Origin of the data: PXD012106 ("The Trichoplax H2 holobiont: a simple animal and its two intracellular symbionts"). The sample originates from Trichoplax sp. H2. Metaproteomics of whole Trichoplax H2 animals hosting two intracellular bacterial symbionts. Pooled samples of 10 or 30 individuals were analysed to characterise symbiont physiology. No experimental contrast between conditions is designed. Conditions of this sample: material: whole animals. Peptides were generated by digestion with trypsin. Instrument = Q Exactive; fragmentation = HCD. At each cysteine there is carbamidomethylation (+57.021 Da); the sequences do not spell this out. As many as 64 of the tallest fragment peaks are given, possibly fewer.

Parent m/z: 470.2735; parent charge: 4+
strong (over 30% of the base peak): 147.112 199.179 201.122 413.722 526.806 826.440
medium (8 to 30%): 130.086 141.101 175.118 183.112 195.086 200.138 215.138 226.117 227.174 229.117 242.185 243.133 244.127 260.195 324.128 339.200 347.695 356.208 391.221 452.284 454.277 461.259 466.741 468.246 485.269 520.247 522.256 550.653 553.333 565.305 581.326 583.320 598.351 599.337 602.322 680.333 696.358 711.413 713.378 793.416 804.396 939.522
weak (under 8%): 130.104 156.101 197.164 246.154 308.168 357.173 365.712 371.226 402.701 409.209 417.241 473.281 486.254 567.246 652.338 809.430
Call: DLKLENLLLDKEGHIK, high
PTMs: none
Elemental formula: C84H144N22O26
Error: +1.4 ppm
Cleavages seen: 11 of 15
Source protein: non-specific serine/threonine protein kinase (TRIADDRAFT_51134, B3SCA2)
Protein positions: 280-295
Precursor neutral mass: 1877.065 Da
Order taken from the database: D1-L2, K3-E5, G13-H14
Assignments: 147.11 = y1, 260.20 = y2, 454.28 = y4, 583.32 = y5, 711.41 = y6, 356.21 = y6(2+), 826.44 = y7, 413.72 = y7(2+), 939.52 = y8, 526.81 = y9(2+), 550.65 = y14(3+), 229.12 = b2, 599.34 = b5, 713.38 = b6, 130.09 = y1-17, 242.19 = y2-18, 565.31 = y5-18, 347.70 = y6-17(2+), 461.26 = y8-18(2+), 339.20 = b3-18, 452.28 = b4-18, 581.33 = b5-18, 696.36 = b6-17, 809.43 = b7-17, 201.12 = a2, 195.09 = internal-GH, 199.18 = internal-LL-28, 215.14 = internal-LE-28, 227.17 = internal-LL, 243.13 = internal-LE, 244.13 = internal-DK, 308.17 = internal-GHI, 324.13 = internal-EGH, 357.17 = internal-LEN, 371.23 = internal-KLE, 485.27 = internal-KLEN, 486.25 = internal-LDKE